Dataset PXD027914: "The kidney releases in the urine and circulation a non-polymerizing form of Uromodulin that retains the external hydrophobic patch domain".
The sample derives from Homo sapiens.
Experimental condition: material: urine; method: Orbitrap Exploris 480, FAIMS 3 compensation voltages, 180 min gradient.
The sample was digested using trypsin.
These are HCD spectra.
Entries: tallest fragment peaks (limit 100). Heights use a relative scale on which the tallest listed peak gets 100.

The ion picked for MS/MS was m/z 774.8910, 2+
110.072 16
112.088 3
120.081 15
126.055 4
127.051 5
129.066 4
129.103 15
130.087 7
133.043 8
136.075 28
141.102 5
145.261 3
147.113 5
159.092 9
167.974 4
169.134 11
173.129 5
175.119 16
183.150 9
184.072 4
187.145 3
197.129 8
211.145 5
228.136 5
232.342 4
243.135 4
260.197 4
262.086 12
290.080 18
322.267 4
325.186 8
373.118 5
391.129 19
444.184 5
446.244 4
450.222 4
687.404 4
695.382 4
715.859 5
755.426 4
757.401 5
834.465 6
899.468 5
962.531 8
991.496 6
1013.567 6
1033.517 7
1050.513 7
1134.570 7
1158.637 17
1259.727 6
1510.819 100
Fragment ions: 120.081 imm. F, 129.103 y1-H2O, 130.087 y1-NH3, 133.043 a1, 147.113 y1, 260.197 y2, 262.086 a2, 290.080 b2, 325.186 internal-PVQ, 373.118 b3-H2O, 391.129 b3, 687.404 y6, 834.465 y7, 962.531 y8, 1158.637 y10
Suggested sequence: C(+57.02)ETPVQFANIELK, probability 0.99
Calculated mass: 1547.7654 Da | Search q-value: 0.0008 | Protein match: SLIT and NTRK-like protein 4 (SLITRK4, Q8IW52) | Position in protein: 560-572 | Species: Homo sapiens | Order taken from the database: C1-E2, P4-V5, A8-E11